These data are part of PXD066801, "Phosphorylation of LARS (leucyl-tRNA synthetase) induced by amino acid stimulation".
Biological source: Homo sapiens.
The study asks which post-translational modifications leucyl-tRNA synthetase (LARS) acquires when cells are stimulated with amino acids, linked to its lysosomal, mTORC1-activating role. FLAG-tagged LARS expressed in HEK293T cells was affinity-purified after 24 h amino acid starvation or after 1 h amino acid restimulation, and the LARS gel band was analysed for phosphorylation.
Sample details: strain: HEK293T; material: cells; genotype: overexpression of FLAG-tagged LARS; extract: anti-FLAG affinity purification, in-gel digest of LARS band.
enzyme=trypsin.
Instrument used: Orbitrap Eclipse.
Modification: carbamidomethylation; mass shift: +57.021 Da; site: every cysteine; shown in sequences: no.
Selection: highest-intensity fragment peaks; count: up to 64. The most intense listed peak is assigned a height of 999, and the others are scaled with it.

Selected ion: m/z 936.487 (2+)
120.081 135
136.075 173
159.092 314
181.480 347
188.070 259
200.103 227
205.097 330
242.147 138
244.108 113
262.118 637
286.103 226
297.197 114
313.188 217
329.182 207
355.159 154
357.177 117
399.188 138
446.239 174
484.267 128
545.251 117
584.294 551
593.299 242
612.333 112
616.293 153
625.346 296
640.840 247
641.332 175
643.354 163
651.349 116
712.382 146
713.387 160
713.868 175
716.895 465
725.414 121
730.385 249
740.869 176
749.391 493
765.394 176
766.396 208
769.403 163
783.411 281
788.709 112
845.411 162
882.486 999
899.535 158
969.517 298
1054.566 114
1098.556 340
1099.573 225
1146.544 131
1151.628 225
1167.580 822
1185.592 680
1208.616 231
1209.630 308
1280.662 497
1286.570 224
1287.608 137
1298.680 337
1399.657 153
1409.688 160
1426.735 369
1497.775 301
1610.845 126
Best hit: LFNHLSAVSESIQALGW
Match confidence: highly likely, 85%
Could also be: LFHNLSAVSESIQALGW [less likely, 10%]
These differ by one swap of neighbours.
Chemical formula: C86H130N22O25
Theoretical neutral mass: 1870.9577 Da
Bonds covered: 12 of 16
Protein: Adenylyl cyclase-associated protein 1 (CAP1, Q01518)
Protein's organism: Homo sapiens
Precursor neutral mass: 1870.959 Da
Specificity: one end was not made by the enzyme
Stretches of unproven order: L1-L5
Identified fragments (best match):
immonium F	120.081
immonium W	159.092
int(QA)	200.103
y1	205.097
y2-H2O	244.108
y2	262.118
int(IQA)	313.188
int(SIQ)	329.182
y4	446.239
b11-H2O²⁺	584.294
b11²⁺	593.299
b5	625.346
b12-H2O²⁺	640.840
b12-NH3²⁺	641.332
b6	712.382
b13²⁺	713.868
b14-NH3²⁺	740.869
b14²⁺	749.391
b7-H2O	765.394
b7-NH3	766.396
b7	783.411
b8	882.486
b9	969.517
b10	1098.556
b11-H2O	1167.580
b11	1185.592
b12-H2O	1280.662
b12	1298.680
b13-NH3	1409.688
b13	1426.735
b14	1497.775
b15	1610.845